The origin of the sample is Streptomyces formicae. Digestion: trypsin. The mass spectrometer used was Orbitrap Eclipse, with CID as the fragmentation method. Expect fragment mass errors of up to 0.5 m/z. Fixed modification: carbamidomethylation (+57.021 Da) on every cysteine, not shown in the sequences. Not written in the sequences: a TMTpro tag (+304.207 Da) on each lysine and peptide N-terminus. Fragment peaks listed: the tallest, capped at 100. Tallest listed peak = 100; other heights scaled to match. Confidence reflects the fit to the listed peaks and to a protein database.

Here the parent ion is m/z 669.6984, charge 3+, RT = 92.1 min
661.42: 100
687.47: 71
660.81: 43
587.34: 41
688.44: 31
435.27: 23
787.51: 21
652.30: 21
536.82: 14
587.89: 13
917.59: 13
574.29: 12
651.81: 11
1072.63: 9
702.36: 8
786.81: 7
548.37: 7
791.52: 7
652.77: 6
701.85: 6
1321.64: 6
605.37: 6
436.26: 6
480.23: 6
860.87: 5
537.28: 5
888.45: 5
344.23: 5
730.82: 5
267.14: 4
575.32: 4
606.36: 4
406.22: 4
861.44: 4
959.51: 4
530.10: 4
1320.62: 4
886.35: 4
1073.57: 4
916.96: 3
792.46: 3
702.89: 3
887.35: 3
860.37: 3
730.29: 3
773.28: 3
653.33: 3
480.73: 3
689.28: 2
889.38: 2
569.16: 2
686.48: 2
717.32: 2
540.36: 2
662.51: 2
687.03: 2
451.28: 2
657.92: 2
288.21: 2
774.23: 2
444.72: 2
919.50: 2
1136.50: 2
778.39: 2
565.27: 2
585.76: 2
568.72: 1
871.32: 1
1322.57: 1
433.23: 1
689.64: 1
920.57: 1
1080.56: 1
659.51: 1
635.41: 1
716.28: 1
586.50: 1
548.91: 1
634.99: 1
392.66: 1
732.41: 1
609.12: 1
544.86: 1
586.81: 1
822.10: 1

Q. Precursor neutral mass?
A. With 1.00728 as the proton mass, (m/z − 1.00728) × 3 = 2006.073 Da.

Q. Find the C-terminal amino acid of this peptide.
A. Arginine [R].

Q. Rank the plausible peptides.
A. TPAIPSGCQWGIFLR, high

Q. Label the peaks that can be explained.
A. b1 at 406.22, y3 at 435.27, y3 iso1 at 436.26, y8^2+ at 540.36, y4 at 548.37, b3 at 574.29, b3 iso1 at 575.32, y5-18 at 587.34, y5 at 605.37, y11-18^2+ at 651.81, y11^2+ at 660.81, b4 at 687.47, b4 iso1 at 688.44, b10^2+ at 701.85, y12^2+ at 717.32, y6 at 791.52, b14^2+ at 916.96, y7 at 919.50, y11 at 1320.62

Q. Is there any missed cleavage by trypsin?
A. No.